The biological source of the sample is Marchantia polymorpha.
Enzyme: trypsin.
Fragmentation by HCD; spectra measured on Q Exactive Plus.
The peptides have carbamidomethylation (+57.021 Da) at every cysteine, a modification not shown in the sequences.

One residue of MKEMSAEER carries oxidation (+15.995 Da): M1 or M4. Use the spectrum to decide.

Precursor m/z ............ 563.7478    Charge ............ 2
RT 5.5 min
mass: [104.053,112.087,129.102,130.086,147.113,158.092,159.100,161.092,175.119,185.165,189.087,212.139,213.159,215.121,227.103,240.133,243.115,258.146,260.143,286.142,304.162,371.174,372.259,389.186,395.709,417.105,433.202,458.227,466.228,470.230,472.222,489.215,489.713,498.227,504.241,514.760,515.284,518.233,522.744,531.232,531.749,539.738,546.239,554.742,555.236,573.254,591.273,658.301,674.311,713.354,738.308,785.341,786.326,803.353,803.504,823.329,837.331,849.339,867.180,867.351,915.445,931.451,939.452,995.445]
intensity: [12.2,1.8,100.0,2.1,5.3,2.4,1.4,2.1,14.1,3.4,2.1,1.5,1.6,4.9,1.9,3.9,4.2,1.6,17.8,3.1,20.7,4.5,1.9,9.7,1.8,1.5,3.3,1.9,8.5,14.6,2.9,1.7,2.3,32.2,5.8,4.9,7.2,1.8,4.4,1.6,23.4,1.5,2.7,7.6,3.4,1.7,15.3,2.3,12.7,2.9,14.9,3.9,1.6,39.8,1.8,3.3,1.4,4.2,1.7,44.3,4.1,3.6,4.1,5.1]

There is a fit between b2 at 260.143, y8^2+ at 498.227 and y7 at 867.351 and M4, and none between b2 at 260.143, y8^2+ at 498.227 and y7 at 867.351 and M1. M4 bears the modification, and the peptide is MKEM[+15.9949]SAEER.

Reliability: 0.99
Fragment matches: y1 = 175.119, y2 = 304.162, y3 = 433.202, y4 = 504.241, y5 = 591.273, y6 = 738.308, y7 = 867.351, y8 = 995.445, y8^2+ = 498.227, b2 = 260.143, b3 = 389.186, b7 = 823.329, y1-17 = 158.092, y6-64 = 674.311, y7-64 = 803.353, y7-18 = 849.339, y8-64 = 931.451, y8-64^2+ = 466.228, y8-17^2+ = 489.713, b2-17 = 243.115, b3-18 = 371.174, b4-64 = 472.222, p-64^2+ = 531.749, p-18^2+ = 554.742, p-17^2+ = 555.236, int. KE-18 = 240.133, int. KE = 258.146, imm M = 104.053, imm R-17 = 112.087